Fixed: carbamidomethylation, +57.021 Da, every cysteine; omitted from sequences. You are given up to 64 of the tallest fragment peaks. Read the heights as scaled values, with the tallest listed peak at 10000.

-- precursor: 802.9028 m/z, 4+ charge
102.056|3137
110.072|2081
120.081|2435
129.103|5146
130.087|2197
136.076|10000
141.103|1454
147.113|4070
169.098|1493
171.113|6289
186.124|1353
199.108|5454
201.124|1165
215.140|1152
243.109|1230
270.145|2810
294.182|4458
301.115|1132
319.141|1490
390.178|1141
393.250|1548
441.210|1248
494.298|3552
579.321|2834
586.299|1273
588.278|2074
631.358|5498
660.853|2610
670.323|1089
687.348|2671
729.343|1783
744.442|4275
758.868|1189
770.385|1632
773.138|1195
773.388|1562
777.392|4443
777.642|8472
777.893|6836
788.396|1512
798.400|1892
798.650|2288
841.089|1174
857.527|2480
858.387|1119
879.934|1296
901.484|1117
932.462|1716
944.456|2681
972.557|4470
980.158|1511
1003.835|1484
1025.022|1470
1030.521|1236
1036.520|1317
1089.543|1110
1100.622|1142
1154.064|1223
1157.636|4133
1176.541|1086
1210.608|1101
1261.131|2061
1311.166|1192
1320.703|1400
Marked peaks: y1 = 147.113 | y2 = 294.182 | y3 = 393.250 | y4 = 494.298 | y5 = 631.358 | y6 = 744.442 | y7 = 857.527 | y8 = 972.557 | y9 = 1100.622 | y10 = 1157.636 | y10++ = 579.321 | y11 = 1320.703 | y11++ = 660.853 | y16++ = 932.462 | y18++ = 1025.022 | y19++ = 1089.543 | y20++ = 1154.064 | y21++ = 1210.608 | y22++ = 1261.131 | y22+++ = 841.089 | y26+++ = 980.158 | y27+++ = 1003.835 | y28++++ = 777.392 | b2 = 199.108 | b3 = 270.145 | b5 = 441.210 | b6 = 588.278 | b7 = 687.348 | b8 = 788.396 | b9 = 901.484 | b10 = 1030.521 | b15++ = 758.868 | b17++ = 879.934 | b18++ = 944.456 | y1-H2O = 129.103 | y1-NH3 = 130.087 | b7-NH3 = 670.323 | b8-H2O = 770.385 | a2 = 171.113 | precursor-NH3++++ = 798.400 | int(PA-CO) = 141.103 | int(PA) = 169.098 | int(GK) = 186.124 | int(VT) = 201.124 | int(TL) = 215.140 | int(AGN) = 243.109 | int(GQD) = 301.115 | int(GNF) = 319.141 | int(AGNF) = 390.178 | int(PAGNFV) = 586.299 | imm(E) = 102.056 | imm(H) = 110.072 | imm(F) = 120.081 | imm(Y) = 136.076 | y28++++ M+1 = 777.642 | y28++++ M+2 = 777.893 | precursor-NH3++++ M+1 = 798.650
Leading candidate: TPAGNFVTLEEGKGDLEEYGQDLLHTVFK isolated at M+1, 90%
Calculated mass: 3206.5772 Da
Bonds covered: 24 of 28
Protein: Nicotinamide phosphoribosyltransferase (NAMPT, P43490)
Precursor neutral mass: 3207.582 Da (M+1 peak)
Order taken from the database: G4-N5, G12-K13, G14-D15, L16-E17

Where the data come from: Sample species: Homo sapiens. Recorded for this sample: material: bladder tissue; method: LC-MS/MS, Q Exactive HF. Proteolytic enzyme: trypsin. Fragmentation: HCD.